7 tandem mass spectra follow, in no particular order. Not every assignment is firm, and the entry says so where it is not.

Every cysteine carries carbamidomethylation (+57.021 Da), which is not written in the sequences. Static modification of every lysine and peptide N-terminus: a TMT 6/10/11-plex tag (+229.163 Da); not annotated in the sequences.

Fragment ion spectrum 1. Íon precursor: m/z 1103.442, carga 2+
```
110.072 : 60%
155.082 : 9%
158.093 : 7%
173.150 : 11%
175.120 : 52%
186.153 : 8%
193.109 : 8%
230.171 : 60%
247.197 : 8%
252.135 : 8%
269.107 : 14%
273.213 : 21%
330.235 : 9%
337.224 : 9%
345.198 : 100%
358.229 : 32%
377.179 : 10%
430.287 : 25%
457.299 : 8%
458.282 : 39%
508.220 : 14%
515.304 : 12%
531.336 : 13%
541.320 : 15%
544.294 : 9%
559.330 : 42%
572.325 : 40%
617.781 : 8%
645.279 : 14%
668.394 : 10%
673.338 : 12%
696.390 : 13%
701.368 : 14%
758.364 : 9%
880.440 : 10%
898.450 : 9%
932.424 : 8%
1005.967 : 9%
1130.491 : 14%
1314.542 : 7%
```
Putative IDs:
  DLTHS(+79.97)DS(+79.97)ESSLHMSDR	moderate
  DLTHS(+79.97)DSESS(+79.97)LHMSDR	very weak
  DLTHS(+79.97)DSES(+79.97)SLHMSDR	very weak
These differ only in where the modification sits.
Peak annotations, taking the likeliest candidate: 110.072 H immonium, 158.093 y1-NH3, 175.120 y1, 230.171 whole tag, 269.107 internal-HM, 345.198 b1, 377.179 y3, 430.287 a2, 458.282 b2, 508.220 y4, 531.336 a3, 541.320 b3-H2O, 559.330 b3, 645.279 y5, 668.394 a4, 696.390 b4, 758.364 y6, 880.440 b6-H3PO4, 932.424 y8, 1130.491 y10-H3PO4

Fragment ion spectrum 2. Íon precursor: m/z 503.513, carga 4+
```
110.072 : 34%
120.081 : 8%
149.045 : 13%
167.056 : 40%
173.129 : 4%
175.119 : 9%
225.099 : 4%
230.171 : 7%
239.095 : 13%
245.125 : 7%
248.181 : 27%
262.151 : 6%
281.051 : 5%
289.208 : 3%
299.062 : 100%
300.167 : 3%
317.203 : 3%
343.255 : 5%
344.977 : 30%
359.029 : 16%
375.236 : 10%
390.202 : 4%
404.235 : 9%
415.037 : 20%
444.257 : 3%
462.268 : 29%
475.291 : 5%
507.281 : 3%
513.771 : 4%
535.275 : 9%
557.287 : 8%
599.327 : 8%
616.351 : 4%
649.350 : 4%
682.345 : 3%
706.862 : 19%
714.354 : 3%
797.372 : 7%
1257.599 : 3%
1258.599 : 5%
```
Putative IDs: no reliable match

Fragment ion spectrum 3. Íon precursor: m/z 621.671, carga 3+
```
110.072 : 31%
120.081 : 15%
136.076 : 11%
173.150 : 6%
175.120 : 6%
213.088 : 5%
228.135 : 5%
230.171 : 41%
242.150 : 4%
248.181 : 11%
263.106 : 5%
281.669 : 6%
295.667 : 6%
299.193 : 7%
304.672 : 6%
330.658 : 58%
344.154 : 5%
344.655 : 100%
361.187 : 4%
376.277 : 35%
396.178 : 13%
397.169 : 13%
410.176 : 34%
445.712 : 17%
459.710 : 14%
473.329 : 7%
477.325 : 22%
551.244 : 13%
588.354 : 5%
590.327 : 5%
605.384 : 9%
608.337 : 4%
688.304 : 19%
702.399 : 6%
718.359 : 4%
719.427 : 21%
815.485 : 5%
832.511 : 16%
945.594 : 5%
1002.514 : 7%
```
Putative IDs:
  S(+79.97)PGHMVILNQTK	very strong
Stretches of unproven order: P2-G3
Peak annotations: 110.072 H immonium, 228.135 internal-LN, 230.171 whole tag, 295.667 b4-H3PO4 2+, 344.154 internal-NQT, 344.655 b4 2+, 361.187 b5-H3PO4 2+, 376.277 y1, 397.169 b1, 410.176 b5 2+, 459.710 b6 2+, 477.325 y2, 551.244 b3, 588.354 y8 2+, 590.327 b4-H3PO4, 605.384 y3, 688.304 b4, 702.399 y4-NH3, 719.427 y4, 815.485 y5-NH3, 832.511 y5, 945.594 y6

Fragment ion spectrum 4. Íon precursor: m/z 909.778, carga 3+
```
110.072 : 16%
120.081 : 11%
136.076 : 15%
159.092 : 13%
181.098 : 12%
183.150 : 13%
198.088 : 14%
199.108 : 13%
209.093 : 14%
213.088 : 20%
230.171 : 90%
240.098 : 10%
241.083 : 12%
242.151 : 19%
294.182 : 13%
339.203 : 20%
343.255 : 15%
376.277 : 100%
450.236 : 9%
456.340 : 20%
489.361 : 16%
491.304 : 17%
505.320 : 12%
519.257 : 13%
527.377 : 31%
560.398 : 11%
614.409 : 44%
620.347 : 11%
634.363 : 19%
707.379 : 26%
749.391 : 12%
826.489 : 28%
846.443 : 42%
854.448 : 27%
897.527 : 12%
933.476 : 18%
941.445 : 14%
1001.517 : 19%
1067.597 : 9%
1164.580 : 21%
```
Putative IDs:
  LLASPDAS(+79.97)TLENSWSPDEEK	weak
  LLASPDAST(+79.97)LENSWSPDEEK	very weak
  LLASPDASTLENS(+79.97)WSPDEEK	very weak
These differ only in where the modification sits.
Peak annotations, taking the likeliest candidate: 159.092 W immonium, 213.088 internal-PD, 230.171 whole tag, 343.255 b1, 376.277 y1, 456.340 b2, 505.320 y2, 527.377 b3, 614.409 b4, 634.363 y3, 749.391 y4, 826.489 b6, 846.443 y5, 897.527 b7, 933.476 y6, 1067.597 b9-H3PO4

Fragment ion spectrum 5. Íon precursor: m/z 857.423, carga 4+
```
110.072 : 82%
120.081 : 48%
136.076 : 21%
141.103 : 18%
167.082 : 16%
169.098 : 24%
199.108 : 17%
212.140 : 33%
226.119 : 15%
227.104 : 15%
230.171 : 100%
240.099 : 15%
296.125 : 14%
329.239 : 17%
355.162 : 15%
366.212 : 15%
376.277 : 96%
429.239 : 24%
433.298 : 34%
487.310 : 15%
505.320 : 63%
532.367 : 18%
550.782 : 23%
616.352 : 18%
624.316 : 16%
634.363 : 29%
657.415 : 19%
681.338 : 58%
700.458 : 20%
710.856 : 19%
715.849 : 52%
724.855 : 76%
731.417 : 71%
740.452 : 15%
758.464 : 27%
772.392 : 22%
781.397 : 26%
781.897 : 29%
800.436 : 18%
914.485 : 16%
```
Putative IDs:
  VRQEDENFNSLLQN(+0.98)GVNLNNS(+79.97)PEEK	weak
  VRQEDENFNSLLQNGVNLN(+0.98)NS(+79.97)PEEK	very weak
  VRQEDENFNSLLQNGVN(+0.98)LNNS(+79.97)PEEK	very weak
Peak annotations, taking the likeliest candidate: 120.081 F immonium, 199.108 internal-PE-CO, 227.104 internal-PE, 230.171 whole tag, 329.239 b1, 366.212 y4 2+, 376.277 y1, 429.239 b5 2+, 487.310 y2-H2O, 505.320 y2, 550.782 b7 2+, 616.352 y3-H2O, 624.316 b8 2+, 634.363 y3, 681.338 b9 2+, 715.849 b10-H2O 2+, 724.855 b10 2+, 731.417 y4, 772.392 b11-H2O 2+, 781.397 b11 2+, 781.897 b11 2+ 13C, 800.436 y5-H3PO4, 914.485 y6-H3PO4

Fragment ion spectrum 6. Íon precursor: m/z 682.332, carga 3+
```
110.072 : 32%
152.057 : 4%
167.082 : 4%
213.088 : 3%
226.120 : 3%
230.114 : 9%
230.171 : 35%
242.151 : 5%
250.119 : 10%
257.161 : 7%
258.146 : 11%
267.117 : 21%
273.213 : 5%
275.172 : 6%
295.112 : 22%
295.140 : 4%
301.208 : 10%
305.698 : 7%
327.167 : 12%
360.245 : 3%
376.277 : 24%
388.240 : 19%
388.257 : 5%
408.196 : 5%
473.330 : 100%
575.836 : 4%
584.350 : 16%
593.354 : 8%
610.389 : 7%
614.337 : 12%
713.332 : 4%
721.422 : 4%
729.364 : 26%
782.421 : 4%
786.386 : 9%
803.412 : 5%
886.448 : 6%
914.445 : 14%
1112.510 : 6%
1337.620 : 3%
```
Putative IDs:
  ASPEDGQES(+79.97)PQHPK	very strong
Stretches of unproven order: P3-E4, E8-Q11
Peak annotations: 110.072 H immonium, 226.120 internal-PQ, 230.171 whole tag, 273.213 a1, 301.208 b1, 305.698 y3 2+, 360.245 a2, 376.277 y1, 388.240 b2, 473.330 y2, 610.389 y3, 614.337 b4, 721.422 y4-NH3, 729.364 b5, 786.386 b6, 886.448 a7, 914.445 b7, 1112.510 b9-H3PO4, 1337.620 b11-H3PO4

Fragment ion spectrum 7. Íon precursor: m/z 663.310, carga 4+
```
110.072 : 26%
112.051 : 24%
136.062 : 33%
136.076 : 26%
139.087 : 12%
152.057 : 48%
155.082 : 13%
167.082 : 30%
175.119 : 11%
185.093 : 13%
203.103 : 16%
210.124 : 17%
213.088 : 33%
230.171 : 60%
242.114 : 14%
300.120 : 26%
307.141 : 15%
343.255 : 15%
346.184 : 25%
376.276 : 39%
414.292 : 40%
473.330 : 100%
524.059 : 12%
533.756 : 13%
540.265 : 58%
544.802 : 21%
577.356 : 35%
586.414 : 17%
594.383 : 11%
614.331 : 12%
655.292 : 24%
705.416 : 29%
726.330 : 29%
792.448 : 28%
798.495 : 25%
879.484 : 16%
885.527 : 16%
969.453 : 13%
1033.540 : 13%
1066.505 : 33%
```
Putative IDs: no reliable match

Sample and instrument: Biological source: Mus musculus.